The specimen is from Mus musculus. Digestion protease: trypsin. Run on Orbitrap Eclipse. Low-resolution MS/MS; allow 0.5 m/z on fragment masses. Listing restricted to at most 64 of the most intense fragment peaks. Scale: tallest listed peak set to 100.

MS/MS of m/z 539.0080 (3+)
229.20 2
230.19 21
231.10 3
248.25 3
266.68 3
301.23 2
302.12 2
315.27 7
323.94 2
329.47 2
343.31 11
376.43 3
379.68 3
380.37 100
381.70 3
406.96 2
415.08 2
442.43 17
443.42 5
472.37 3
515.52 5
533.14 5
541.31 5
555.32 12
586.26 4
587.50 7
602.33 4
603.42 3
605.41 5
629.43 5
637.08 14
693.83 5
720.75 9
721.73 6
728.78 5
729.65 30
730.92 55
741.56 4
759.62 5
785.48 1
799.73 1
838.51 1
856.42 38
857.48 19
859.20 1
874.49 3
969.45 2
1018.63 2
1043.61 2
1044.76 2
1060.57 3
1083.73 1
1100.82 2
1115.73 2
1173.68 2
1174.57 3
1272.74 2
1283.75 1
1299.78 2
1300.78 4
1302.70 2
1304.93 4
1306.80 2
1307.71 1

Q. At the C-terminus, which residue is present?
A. R (arginine).

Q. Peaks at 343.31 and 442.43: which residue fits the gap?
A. Gap 99.12: valine (V), residue mass 99.07.

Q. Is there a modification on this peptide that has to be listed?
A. Yes, as follows: a TMT 6/10/11-plex tag on the N-terminus and a TMT 6/10/11-plex tag on K8.

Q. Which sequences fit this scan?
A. [TMT6plex]-LVLWDINK[TMT6plex]R
ID confidence: 0.99

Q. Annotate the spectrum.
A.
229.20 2 ?
230.19 21 ?
231.10 3 ?
248.25 3 ?
266.68 3 ?
301.23 2 ?
302.12 2 ?
315.27 7 a1
323.94 2 ?
329.47 2 ?
343.31 11 b1
376.43 3 ?
379.68 3 ?
380.37 100 y4++
381.70 3 ?
406.96 2 ?
415.08 2 ?
442.43 17 b2
443.42 5 b2 isotope
472.37 3 ?
515.52 5 ?
533.14 5 ?
541.31 5 ?
555.32 12 b3
586.26 4 ?
587.50 7 y7++
602.33 4 ?
603.42 3 ?
605.41 5 ?
629.43 5 y3-NH3
637.08 14 y8++
693.83 5 ?
720.75 9 b8++
721.73 6 ?
728.78 5 ?
729.65 30 ?
730.92 55 ?
741.56 4 b4
759.62 5 y4
785.48 1 ?
799.73 1 ?
838.51 1 ?
856.42 38 b5
857.48 19 b5 isotope
859.20 1 ?
874.49 3 y5
969.45 2 ?
1018.63 2 ?
1043.61 2 y6-NH3
1044.76 2 y6-NH3 isotope
1060.57 3 y6
1083.73 1 b7
1100.82 2 ?
1115.73 2 ?
1173.68 2 y7
1174.57 3 ?
1272.74 2 y8
1283.75 1 ?
1299.78 2 ?
1300.78 4 ?
1302.70 2 ?
1304.93 4 ?
1306.80 2 ?
1307.71 1 ?

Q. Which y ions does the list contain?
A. y4, y5, y6, y7 and y8.

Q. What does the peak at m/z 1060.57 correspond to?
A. It is y6 at m/z 1060.57: the last 6 residues (WDINKR), charge 1+.